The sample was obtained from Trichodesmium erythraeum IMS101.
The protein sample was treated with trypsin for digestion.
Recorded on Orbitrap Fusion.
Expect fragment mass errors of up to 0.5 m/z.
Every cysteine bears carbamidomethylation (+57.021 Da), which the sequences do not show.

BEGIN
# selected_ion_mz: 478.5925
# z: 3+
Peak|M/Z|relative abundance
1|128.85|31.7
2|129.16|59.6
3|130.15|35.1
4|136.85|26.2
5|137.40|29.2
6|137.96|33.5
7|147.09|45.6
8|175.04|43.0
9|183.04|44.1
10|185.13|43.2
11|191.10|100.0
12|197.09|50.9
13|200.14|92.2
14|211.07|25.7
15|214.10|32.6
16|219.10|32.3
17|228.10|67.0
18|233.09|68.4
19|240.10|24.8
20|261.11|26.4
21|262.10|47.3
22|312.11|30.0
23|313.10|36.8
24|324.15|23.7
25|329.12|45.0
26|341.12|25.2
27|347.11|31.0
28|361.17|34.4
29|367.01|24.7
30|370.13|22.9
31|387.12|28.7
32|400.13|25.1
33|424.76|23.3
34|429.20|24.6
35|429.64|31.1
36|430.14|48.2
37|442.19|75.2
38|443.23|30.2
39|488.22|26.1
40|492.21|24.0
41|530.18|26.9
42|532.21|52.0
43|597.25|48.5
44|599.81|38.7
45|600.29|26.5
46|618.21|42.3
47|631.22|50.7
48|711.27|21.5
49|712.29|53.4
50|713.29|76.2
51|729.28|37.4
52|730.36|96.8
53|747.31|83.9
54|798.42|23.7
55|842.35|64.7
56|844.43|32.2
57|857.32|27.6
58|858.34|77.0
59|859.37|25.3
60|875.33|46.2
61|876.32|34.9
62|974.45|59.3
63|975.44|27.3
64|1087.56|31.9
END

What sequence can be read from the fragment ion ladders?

The precursor ion at m/z 478.5925 carries charge 3+, so its neutral mass is 1432.756 Da.

y ions read from the C-terminal end; the starting point is water plus a proton (19.018):
y1 147.09: +128.07 = K/Q
y2 262.10: +115.01 = D
y3 361.17: +99.07 = V
y5 618.21: +257.04 = a gap consistent with A + W, or C(+57.02) + P, or E + K/Q, or R + T
y6 747.31: +129.10 = E
y7 875.33: +128.02 = K/Q
y8 974.45: +99.12 = V
y9 1087.56: +113.11 = L/I
Remainder from the last y ion to MH+: 346.20 = a gap consistent with C(+57.02) + W

From a start of one proton (1.007), the b ions read from the N-terminal end:
b2 219.10: +218.09 = a gap consistent with A + F, or A + M(+15.99), or M + S
b3 347.11: +128.01 = K/Q

Putting the steps together: <gap 218.09>(K/Q)LV(K/Q)E<gap 257.04>VD(K/Q). This is not a full sequence. Each L may be isoleucine.

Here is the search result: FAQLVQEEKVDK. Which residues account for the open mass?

FA weighs 218.106, for the gap of 218.09.
EK weighs 257.138, for the gap of 257.04.
Total: 1432.756 Da calculated, 1432.756 Da from the precursor.

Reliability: 99%
Ion assignments:
147.09: y1
191.10: a2
219.10: b2
262.10: y2
329.12: b3-H2O
347.11: b3
361.17: y3
429.20: y7-H2O++
442.19: b4-H2O
443.23: b4-H2O M+1
488.22: y8++
600.29: y5-H2O
618.21: y5
747.31: y6
798.42: b7-H2O
875.33: y7
974.45: y8
975.44: y8 M+1
1087.56: y9